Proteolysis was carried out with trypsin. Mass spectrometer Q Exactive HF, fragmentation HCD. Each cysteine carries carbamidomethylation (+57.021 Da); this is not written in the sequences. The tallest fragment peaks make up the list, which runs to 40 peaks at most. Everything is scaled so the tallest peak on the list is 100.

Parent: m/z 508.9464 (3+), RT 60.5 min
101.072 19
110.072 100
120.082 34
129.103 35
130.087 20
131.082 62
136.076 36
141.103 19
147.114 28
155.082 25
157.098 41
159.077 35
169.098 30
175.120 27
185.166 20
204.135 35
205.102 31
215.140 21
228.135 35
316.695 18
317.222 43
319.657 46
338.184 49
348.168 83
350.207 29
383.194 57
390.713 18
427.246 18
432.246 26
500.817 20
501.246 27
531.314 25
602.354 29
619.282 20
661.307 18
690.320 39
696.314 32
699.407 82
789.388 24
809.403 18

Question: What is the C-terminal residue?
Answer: Lysine (K).

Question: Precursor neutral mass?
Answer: 1523.817 Da [(m/z − 1.00728) × 3].

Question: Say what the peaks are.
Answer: a1 101.072, Imm-H 110.072, Imm-F 120.082, y1-H2O 129.103, y1-NH3 130.087, internal PA-CO 141.103, y1 147.114, internal PA 169.098, y2 204.135, y3 317.222, b6-H2O²⁺ 319.657, b7-H2O²⁺ 348.168, y7²⁺ 350.207, internal PAVD 383.194, y4 432.246, b5-H2O 501.246, y5 531.314, y6 602.354, b7-NH3 696.314, y7 699.407, b8-NH3 809.403

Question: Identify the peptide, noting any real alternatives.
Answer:
1. QATAFHGIPAVDLGK [very strong]

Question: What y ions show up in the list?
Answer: y1, y2, y3, y4, y5, y6 and y7.

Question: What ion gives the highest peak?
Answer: m/z 110.072 is labelled Imm-H, which refers to the immonium ion of histidine.

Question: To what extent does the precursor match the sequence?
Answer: The expected m/z is 508.9438, making the error +5.1 ppm.